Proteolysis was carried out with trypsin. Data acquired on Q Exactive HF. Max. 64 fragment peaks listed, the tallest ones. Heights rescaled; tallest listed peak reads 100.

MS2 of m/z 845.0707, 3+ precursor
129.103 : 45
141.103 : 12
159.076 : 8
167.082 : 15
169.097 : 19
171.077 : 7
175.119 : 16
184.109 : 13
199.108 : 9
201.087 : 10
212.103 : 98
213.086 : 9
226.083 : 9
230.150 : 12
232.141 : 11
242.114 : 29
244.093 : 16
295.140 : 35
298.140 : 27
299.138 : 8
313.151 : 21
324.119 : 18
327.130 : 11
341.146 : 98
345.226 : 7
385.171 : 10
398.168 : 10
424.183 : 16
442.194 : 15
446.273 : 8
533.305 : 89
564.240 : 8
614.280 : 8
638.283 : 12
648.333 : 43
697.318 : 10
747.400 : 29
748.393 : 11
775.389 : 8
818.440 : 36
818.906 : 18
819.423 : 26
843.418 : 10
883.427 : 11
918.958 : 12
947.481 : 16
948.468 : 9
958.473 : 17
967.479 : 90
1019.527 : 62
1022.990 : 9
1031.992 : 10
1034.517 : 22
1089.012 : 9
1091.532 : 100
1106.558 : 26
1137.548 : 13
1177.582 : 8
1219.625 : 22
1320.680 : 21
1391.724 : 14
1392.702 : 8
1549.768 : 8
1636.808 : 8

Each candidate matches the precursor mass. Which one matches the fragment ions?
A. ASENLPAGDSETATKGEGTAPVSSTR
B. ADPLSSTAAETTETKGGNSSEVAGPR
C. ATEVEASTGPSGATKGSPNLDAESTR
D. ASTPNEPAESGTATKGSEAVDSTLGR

D
b and y ions matched to peaks: 3 for A, 1 for B, 1 for C and 26 for D.

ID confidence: 0.99
Matched peaks:
175.12	y1
232.14	y2
345.23	y3
446.27	y4
533.31	y5
648.33	y6
747.40	y7
818.44	y8
947.48	y9
1034.52	y10
1091.53	y11
1219.63	y12
1320.68	y13
1391.72	y14
1549.77	y16
775.39	y16^2
1636.81	y17
818.91	y17^2
883.43	y18^2
918.96	y19^2
967.48	y20^2
1031.99	y21^2
1089.01	y22^2
1137.55	y23^2
159.08	b2
697.32	b7
958.47	y20-H2O^2
1022.99	y21-H2O^2
242.11	b3-H2O
141.10	internal PA-CO
169.10	internal PA
184.11	internal PN-CO
199.11	internal TP
201.09	internal AE
212.10	internal PN
226.08	internal NE-H2O
230.15	internal TK
244.09	internal NE
295.14	internal TPN-H2O
298.14	internal EPA
313.15	internal TPN
341.15	internal PNE
385.17	internal PAES
442.19	internal TPNE
638.28	internal PNEPAE